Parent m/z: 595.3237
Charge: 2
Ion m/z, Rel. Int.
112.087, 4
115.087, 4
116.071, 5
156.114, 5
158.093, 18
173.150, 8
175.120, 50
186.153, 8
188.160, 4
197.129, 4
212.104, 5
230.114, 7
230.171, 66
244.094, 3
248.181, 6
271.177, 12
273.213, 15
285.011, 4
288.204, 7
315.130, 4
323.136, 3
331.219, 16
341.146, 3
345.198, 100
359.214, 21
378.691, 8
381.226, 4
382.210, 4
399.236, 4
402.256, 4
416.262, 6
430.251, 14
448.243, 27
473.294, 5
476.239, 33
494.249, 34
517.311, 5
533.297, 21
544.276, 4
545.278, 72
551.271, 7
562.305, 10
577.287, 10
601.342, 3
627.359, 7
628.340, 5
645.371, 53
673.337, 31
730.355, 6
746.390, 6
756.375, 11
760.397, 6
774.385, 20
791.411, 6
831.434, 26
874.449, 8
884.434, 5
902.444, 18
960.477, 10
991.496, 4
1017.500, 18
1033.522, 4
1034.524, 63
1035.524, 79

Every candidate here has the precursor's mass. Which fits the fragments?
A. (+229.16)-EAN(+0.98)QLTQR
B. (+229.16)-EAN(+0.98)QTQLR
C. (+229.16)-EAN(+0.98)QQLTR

B, sequence (+229.16)-EAN(+0.98)QTQLR. b and y ions with a match: 9 for A, 13 for B and 9 for C.

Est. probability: 0.99
Peak identities:
| m/z | ion |
|---|---|
| 112.087 | immonium R-NH3 |
| 158.093 | y1-NH3 |
| 175.120 | y1 |
| 230.171 | whole tag |
| 271.177 | y2-NH3 |
| 288.204 | y2 |
| 315.130 | int(AN(+0.98)Q) |
| 331.219 | a1 |
| 359.214 | b1 |
| 399.236 | y3-NH3 |
| 402.256 | a2 |
| 416.262 | y3 |
| 430.251 | b2 |
| 517.311 | y4 |
| 545.278 | b3 |
| 627.359 | y5-H2O |
| 628.340 | y5-NH3 |
| 645.371 | y5 |
| 673.337 | b4 |
| 746.390 | a5 |
| 756.375 | b5-H2O |
| 760.397 | y6 |
| 774.385 | b5 |
| 831.434 | y7 |
| 874.449 | a6 |
| 884.434 | b6-H2O |
| 902.444 | b6 |